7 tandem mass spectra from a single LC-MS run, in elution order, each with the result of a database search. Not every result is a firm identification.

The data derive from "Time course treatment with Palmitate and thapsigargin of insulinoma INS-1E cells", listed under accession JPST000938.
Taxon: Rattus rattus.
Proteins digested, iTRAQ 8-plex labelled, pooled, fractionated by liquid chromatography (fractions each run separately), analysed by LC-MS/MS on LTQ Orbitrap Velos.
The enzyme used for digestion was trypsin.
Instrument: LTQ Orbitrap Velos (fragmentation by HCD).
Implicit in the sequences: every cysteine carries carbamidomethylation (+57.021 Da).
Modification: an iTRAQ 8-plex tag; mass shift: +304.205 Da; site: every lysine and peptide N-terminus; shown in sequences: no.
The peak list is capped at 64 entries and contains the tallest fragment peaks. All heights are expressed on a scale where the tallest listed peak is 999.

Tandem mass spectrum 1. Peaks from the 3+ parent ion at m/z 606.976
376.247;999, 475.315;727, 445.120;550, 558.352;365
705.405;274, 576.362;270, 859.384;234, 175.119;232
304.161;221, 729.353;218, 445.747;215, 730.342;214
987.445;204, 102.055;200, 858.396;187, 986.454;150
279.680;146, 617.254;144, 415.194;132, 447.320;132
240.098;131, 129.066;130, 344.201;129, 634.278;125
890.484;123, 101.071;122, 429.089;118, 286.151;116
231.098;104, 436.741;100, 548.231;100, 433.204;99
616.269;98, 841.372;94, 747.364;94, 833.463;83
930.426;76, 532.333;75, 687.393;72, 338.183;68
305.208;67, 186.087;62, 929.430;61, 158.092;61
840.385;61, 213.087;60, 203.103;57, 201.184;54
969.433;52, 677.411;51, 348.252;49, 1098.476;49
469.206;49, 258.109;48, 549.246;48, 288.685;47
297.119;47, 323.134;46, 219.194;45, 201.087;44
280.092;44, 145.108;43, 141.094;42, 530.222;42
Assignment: unidentified
Observed mass: 1817.906 Da

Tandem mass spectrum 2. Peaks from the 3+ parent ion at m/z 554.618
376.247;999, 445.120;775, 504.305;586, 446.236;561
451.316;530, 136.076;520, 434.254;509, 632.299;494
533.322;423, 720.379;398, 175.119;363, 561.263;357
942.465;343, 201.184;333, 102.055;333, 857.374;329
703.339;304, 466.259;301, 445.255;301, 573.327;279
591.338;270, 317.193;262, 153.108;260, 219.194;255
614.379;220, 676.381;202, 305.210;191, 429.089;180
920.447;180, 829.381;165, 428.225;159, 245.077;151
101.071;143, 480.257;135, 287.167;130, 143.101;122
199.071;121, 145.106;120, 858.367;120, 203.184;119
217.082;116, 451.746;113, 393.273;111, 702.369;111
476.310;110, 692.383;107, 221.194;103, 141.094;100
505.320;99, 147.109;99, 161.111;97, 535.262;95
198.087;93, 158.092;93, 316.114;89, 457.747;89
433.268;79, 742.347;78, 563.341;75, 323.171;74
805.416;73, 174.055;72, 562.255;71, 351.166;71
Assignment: AQSELS[-18.0106]GAADEAAR
Confidence: strong
Molecular formula: C61[13C]7H112N21[15N]O26
Backbone bonds with an ion: 11 of 13
Observed mass: 1660.832 Da
Fragment matches:
  101.07 imm Q
  102.06 imm E
  158.09 y1-NH3
  175.12 y1
  198.09 internal S[-18.0106]GA
  199.07 internal SE-H2O
  217.08 internal SE
  245.08 internal DE
  305.21 whole tag
  316.11 internal ADE
  317.19 y3
  376.25 b1
  428.23 y4-H2O
  446.24 y4
  476.31 a2
  504.31 b2
  561.26 y5
  563.34 a3
  573.33 b3-H2O
  591.34 b3
  632.30 y6
  692.38 a4
  702.37 b4-H2O
  703.34 y7
  720.38 b4
  742.35 y8-H2O
  829.38 y9
  942.47 y10

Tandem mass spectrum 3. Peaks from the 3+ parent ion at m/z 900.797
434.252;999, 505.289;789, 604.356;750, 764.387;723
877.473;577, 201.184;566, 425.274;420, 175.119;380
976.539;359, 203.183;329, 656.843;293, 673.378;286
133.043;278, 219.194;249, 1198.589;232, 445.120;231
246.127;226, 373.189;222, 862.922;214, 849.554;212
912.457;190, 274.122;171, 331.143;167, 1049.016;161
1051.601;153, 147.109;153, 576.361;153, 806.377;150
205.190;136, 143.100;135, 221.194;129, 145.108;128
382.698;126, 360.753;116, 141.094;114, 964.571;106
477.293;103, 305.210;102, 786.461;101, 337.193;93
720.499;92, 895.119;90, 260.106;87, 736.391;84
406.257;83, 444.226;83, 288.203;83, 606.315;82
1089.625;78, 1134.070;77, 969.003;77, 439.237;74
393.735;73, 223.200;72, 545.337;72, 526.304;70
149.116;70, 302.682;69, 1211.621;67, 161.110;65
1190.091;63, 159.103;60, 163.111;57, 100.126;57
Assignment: EAVCIVLSD[-18.0106]DTCSDEKIR
Confidence: very weak
Close rivals: EAVCIVLSDD[-18.0106]TCSDEKIR [very weak]; EAVCIVLS[-18.0106]DDTCSDEKIR [very weak]
Localization is not certain.
Observed mass: 2699.369 Da
Fragment matches, assuming the first:
  133.04 imm C(cam)
  175.12 y1
  246.13 internal CI-CO
  260.11 internal VC
  274.12 internal CI
  288.20 y2
  305.21 whole tag
  331.14 internal AVC
  360.75 y3++
  373.19 internal VCI
  406.26 a1
  425.27 y4++
  434.25 b1
  444.23 internal AVCI
  477.29 a2
  505.29 b2
  526.30 y6++
  576.36 a3
  604.36 b3
  606.32 y7++
  656.84 y8++
  720.50 y3
  736.39 a4
  764.39 b4
  806.38 y11++
  849.55 y4
  862.92 y12++
  877.47 b5
  895.12 precursor-NH3+++
  912.46 y13++
  964.57 y5
  969.00 y14++
  976.54 b6
  1049.02 y15++
  1051.60 y6
  1089.63 b7
  1134.07 y17++
  1198.59 b16-NH3++
  1211.62 y7

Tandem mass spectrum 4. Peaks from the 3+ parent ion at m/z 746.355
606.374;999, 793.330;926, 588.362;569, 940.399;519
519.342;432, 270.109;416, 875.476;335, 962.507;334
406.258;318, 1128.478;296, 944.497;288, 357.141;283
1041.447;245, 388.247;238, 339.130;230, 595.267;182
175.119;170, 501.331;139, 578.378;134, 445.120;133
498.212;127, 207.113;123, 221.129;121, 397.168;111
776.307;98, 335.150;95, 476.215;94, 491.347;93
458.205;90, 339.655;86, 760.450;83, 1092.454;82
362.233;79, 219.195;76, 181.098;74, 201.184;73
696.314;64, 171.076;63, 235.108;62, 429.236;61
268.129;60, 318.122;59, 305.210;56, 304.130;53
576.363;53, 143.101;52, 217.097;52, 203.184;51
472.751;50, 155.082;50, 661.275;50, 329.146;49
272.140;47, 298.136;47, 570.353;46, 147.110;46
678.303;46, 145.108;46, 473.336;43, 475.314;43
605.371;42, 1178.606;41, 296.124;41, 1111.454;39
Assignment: TLSPGDSFSTFDT[-18.0106]PYCR
Confidence: moderate
Close rivals: TLSPGDSFSTFD[-18.0106]TPYCR [very weak]
Localization is not certain.
Observed mass: 2236.043 Da
Fragment matches, assuming the first:
  155.08 internal PG
  175.12 y1
  181.10 internal T[-18.0106]P
  207.11 internal SF-CO
  217.10 internal SF-H2O
  235.11 internal SF
  270.11 internal PGD
  296.12 internal DT[-18.0106]P
  298.14 y4++
  305.21 whole tag
  318.12 y2-NH3
  335.15 y2
  339.66 y5++
  357.14 internal SPGD
  397.17 y6++
  406.26 b1
  491.35 a2
  498.21 y3
  501.33 b2-H2O
  519.34 b2
  578.38 a3
  588.36 b3-H2O
  595.27 y4
  606.37 b3
  661.28 y5-NH3
  678.30 y5
  760.45 b5
  776.31 y6-NH3
  793.33 y6
  875.48 b6
  940.40 y7
  944.50 b7-H2O
  962.51 b7
  1041.45 y8
  1111.45 y9-NH3
  1128.48 y9
  1178.61 b9-H2O

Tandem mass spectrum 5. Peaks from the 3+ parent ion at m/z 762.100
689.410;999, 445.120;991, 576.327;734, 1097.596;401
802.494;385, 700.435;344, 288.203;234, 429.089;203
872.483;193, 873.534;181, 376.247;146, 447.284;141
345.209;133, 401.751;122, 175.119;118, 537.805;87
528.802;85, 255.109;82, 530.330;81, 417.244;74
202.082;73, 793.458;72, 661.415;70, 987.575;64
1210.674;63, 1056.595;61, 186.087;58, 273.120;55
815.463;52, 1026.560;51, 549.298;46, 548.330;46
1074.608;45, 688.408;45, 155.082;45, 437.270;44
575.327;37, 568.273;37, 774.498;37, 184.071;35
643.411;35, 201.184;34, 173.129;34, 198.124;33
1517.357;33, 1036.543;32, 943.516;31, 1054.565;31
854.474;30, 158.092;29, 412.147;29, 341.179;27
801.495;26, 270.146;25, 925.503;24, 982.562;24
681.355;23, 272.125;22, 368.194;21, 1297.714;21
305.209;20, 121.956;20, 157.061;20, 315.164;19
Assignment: AAELIANSLAT[-18.0106]AGDGLIELR
Confidence: strong
Molecular formula: C93[13C]7H170N27[15N]O32
Backbone bonds with an ion: 19 of 19
Observed mass: 2283.278 Da
Fragment matches:
  155.08 internal AT[-18.0106]
  158.09 y1-NH3
  175.12 y1
  184.07 internal NS-H2O
  186.09 internal AN
  202.08 internal NS
  255.11 internal ANS-H2O
  273.12 internal ANS
  288.20 y2
  305.21 whole tag
  315.16 internal NSL
  376.25 b1
  417.24 y3
  447.28 b2
  530.33 y4
  548.33 a3
  549.30 y11++
  576.33 b3
  643.41 y5
  661.42 a4
  689.41 b4
  700.44 y6
  774.50 a5
  802.49 b5
  815.46 y7
  854.47 y8-H2O
  872.48 y8
  873.53 b6
  925.50 y9-H2O
  943.52 y9
  987.58 b7
  1026.56 y10
  1056.60 b8-H2O
  1074.61 b8
  1097.60 y11
  1210.67 y12
  1297.71 y13

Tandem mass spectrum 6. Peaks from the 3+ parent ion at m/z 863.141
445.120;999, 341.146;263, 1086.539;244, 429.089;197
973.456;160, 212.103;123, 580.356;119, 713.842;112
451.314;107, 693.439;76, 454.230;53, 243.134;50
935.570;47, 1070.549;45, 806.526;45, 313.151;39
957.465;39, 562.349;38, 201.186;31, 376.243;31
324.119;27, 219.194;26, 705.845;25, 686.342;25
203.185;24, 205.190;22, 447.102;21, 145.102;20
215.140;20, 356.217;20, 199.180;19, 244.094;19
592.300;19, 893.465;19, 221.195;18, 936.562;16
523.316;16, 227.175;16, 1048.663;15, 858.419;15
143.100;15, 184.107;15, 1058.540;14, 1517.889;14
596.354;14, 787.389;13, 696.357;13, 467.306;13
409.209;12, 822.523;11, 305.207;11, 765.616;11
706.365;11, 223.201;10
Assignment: AFM[+31.9898]TADLPNELIELLEK
Confidence: strong
Molecular formula: C102[13C]14H191N25[15N]2O36S
Backbone bonds with an ion: 13 of 16
Observed mass: 2586.401 Da
Fragment matches:
  305.21 whole tag
  341.15 internal PNE
  356.22 internal ELI
  376.24 b1
  451.31 y1
  454.23 internal LPNE
  523.32 b2
  562.35 y2-H2O
  580.36 y2
  686.34 b3
  693.44 y3
  696.36 internal PNELIE
  787.39 b4
  806.53 y4
  858.42 b5
  935.57 y5
  936.56 y5 iso1
  973.46 b6
  1048.66 y6
  1058.54 a7
  1086.54 b7

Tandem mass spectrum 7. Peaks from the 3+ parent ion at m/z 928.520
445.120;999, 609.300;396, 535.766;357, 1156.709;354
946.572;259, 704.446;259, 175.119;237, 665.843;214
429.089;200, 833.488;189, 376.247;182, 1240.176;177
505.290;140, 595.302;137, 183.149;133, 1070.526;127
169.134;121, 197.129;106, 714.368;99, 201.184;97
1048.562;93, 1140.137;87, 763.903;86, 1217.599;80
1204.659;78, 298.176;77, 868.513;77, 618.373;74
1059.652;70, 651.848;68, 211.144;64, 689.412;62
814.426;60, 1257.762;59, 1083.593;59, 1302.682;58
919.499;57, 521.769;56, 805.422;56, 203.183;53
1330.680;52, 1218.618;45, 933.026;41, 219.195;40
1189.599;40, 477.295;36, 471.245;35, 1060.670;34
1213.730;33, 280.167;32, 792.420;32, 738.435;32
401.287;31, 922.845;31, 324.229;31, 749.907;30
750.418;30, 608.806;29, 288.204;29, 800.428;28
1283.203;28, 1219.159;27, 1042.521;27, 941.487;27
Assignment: no reliable match
Observed mass: 2782.538 Da